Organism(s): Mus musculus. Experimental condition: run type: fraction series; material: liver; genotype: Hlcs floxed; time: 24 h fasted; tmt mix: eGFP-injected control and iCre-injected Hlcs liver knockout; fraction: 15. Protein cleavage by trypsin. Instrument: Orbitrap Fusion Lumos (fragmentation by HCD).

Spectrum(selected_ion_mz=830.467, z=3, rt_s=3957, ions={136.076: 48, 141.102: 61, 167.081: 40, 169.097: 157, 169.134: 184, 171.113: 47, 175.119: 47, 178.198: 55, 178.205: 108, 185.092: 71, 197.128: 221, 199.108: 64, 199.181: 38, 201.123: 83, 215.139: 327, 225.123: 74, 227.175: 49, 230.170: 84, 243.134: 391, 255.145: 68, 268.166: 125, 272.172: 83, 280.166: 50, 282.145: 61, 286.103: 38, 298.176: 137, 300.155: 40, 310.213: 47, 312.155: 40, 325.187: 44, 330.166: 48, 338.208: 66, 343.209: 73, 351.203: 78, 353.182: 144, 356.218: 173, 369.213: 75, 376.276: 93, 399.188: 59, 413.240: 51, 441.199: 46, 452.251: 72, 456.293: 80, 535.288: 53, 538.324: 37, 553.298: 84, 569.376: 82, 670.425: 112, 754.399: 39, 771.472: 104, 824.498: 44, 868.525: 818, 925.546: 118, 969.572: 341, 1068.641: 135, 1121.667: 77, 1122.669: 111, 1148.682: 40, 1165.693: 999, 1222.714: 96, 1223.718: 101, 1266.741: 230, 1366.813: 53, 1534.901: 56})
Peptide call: ELILSSEPSPAVTPVTPTTLIAPR
Estimated confidence: high
Other possibilities: nothing close
Mods: none
Chemical formula: C112H189N27O36
Intensity explained: 80%
Source protein: Sorting nexin-2 (Snx2, Q9CWK8)
Order not fixed by the main ion series: E1-L2, L4-V12
Annotation: 141.102 is internal-PA-CO | 167.081 is internal-PS-H2O | 169.097 is internal-PA | 169.134 is internal-PV-CO | 171.113 is internal-AV | 175.119 is y1+ | 185.092 is internal-PS | 197.128 is internal-PV | 199.108 is internal-TP | 199.181 is internal-LI-CO | 201.123 is internal-LS | 215.139 is a2+ | 225.123 is b2-H2O+ | 227.175 is internal-LI | 243.134 is b2+ | 255.145 is y2-NH3+ | 268.166 is internal-PAV | 272.172 is y2+ | 280.166 is internal-VTP-H2O | 282.145 is internal-PSP | 298.176 is internal-VTP | 300.155 is internal-TPT | 338.208 is b3-H2O+ | 343.209 is y3+ | 353.182 is internal-PSPA | 356.218 is b3+ | 369.213 is internal-PAVT | 413.240 is internal-PTTL | 452.251 is internal-PSPAV | 456.293 is y4+ | 538.324 is b5-H2O+ | 553.298 is internal-PSPAVT | 569.376 is y5+ | 670.425 is y6+ | 754.399 is b7-H2O+ | 771.472 is y7+ | 868.525 is y8+ | 969.572 is y9+ | 1068.641 is y10+ | 1165.693 is y11+ | 1266.741 is y12+